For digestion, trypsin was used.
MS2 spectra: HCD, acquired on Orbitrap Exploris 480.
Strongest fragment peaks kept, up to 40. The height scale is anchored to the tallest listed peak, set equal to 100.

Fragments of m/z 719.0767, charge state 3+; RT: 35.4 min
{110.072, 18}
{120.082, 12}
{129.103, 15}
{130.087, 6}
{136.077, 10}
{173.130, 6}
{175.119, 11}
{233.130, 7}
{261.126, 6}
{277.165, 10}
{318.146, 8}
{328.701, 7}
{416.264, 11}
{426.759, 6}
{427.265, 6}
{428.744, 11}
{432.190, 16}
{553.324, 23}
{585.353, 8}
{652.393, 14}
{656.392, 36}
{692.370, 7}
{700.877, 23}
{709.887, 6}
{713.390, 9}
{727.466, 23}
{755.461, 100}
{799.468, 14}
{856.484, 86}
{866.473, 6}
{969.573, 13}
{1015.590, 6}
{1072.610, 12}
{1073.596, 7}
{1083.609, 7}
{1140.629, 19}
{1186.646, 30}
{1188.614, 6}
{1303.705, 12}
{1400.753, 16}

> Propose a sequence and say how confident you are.
ARPLFAVPYGNIGFVHLQR
Certainty: 99%
Also possible: none close

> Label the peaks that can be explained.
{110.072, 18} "immonium H"
{120.082, 12} "immonium F"
{129.103, 15} "unknown"
{130.087, 6} "unknown"
{136.077, 10} "immonium Y"
{173.130, 6} "unknown"
{175.119, 11} "y1+"
{233.130, 7} "int. PY-CO"
{261.126, 6} "int. PY"
{277.165, 10} "y4++"
{318.146, 8} "int. PYG"
{328.701, 7} "b6++"
{416.264, 11} "y3+"
{426.759, 6} "b8++"
{427.265, 6} "b8++ iso1"
{428.744, 11} "y7++"
{432.190, 16} "int. PYGN"
{553.324, 23} "y4+"
{585.353, 8} "b5+"
{652.393, 14} "y5+"
{656.392, 36} "b6+"
{692.370, 7} "y12-NH3++"
{700.877, 23} "y12++"
{709.887, 6} "unknown"
{713.390, 9} "p-NH3+++"
{727.466, 23} "a7+"
{755.461, 100} "b7+"
{799.468, 14} "y6+"
{856.484, 86} "y7+"
{866.473, 6} "unknown"
{969.573, 13} "y8+"
{1015.590, 6} "b9+"
{1072.610, 12} "b10+"
{1073.596, 7} "unknown"
{1083.609, 7} "y9+"
{1140.629, 19} "y10+"
{1186.646, 30} "b11+"
{1188.614, 6} "unknown"
{1303.705, 12} "y11+"
{1400.753, 16} "y12+"

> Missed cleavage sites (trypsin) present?
There are none.

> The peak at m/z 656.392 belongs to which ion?
The m/z 656.392 peak is b6+, meaning the first 6 residues (ARPLFA), charge 1+.

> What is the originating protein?
Uncharacterized protein (C3Y92_02875, A0A4P6HMB9, Solidesulfovibrio carbinolicus), residues 89 to 107.

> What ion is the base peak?
The signal at m/z 755.461 is annotated b7+: the first 7 residues (ARPLFAV), charge 1+.